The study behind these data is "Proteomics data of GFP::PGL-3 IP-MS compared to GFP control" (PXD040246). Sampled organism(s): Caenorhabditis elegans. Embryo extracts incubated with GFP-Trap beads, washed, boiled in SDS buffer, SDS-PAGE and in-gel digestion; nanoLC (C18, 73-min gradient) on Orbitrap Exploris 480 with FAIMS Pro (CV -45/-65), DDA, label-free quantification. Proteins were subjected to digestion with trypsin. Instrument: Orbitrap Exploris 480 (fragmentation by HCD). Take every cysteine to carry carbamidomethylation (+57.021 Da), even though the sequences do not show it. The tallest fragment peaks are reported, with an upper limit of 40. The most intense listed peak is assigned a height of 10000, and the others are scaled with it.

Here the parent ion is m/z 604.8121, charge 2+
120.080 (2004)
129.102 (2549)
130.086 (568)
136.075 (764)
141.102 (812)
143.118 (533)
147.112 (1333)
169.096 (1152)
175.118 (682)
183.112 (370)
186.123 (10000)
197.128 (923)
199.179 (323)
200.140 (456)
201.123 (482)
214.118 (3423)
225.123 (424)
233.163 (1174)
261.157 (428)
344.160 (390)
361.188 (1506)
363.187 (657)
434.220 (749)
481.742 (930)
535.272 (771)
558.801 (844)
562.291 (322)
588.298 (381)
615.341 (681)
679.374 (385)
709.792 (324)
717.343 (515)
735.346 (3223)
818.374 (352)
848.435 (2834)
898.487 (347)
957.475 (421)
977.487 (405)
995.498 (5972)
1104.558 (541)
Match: NVFIEATATDK (99%)
Explained intensity: 76% | Taxon: Caenorhabditis elegans
Fragment ions: Imm-F = 120.080, y1-H2O = 129.102, y1-NH3 = 130.086, y1 = 147.112, a2 = 186.123, b2 = 214.118, int. FI-CO = 233.163, int. FI = 261.157, b3-NH3 = 344.160, b3 = 361.188, y3 = 363.187, y4 = 434.220, y5 = 535.272, y6-H2O = 588.298, y7-H2O = 717.343, y7 = 735.346, y8 = 848.435, y9-H2O = 977.487, y9 = 995.498